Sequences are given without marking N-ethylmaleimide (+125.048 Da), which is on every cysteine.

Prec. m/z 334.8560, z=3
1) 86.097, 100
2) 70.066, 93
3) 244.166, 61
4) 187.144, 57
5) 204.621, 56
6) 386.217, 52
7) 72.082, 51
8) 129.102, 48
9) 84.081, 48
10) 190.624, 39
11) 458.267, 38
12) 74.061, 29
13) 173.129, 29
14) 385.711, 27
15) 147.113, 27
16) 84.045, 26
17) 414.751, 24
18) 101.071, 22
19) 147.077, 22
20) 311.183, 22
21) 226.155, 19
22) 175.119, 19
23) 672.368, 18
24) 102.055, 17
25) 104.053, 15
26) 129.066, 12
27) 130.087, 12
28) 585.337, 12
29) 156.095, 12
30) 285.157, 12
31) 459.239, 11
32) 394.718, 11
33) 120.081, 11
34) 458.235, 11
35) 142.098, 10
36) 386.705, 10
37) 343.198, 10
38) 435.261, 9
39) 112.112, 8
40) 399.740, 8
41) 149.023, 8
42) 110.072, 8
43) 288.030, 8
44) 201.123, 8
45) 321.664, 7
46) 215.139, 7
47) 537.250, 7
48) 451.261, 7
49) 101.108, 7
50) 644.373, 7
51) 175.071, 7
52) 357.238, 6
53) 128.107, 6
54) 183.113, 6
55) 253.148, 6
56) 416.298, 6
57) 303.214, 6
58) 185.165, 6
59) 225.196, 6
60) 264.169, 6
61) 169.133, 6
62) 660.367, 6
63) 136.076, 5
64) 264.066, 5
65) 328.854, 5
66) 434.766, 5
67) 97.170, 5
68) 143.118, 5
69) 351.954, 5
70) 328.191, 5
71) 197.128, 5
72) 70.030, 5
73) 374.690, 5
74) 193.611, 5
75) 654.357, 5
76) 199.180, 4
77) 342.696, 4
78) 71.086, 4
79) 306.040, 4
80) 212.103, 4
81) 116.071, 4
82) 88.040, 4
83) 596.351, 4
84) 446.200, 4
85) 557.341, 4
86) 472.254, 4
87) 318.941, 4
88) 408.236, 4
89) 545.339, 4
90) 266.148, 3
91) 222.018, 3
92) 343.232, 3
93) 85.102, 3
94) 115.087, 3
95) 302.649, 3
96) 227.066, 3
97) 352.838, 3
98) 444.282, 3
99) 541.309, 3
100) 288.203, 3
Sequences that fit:
1. TIQDEIRK (prob. 99%)
PTMs: none
Error: -4.4 ppm
Bonds covered: 7 of 7
Species: Drosophila melanogaster
Stretches of unproven order: none
What each peak is: [(86.097, "imm. L/I"), (187.144, "a2"), (129.102, "y1-18"), (84.081, "imm. K-17"), (74.061, "y1^2"), (385.711, "y6-18^2"), (147.113, "y1"), (84.045, "imm. E-18"), (101.071, "imm. Q"), (102.055, "imm. E"), (130.087, "y1-17"), (394.718, "y6^2"), (343.198, "b3"), (215.139, "b2"), (451.261, "y7^2"), (101.108, "imm. K"), (416.298, "y3"), (303.214, "y2"), (264.169, "y4-18^2"), (660.367, "y5"), (328.854, "precursor-18^3"), (197.128, "b2-18"), (88.040, "imm. D"), (545.339, "y4")]

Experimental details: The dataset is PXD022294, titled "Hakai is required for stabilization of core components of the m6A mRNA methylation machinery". The sample comes from Drosophila melanogaster. Experimental condition: strain: S2R+; material: cells; genotype: control knockdown (lacZ dsRNA). For digestion, trypsin was used. MS2 spectra: HCD, acquired on Q Exactive Plus.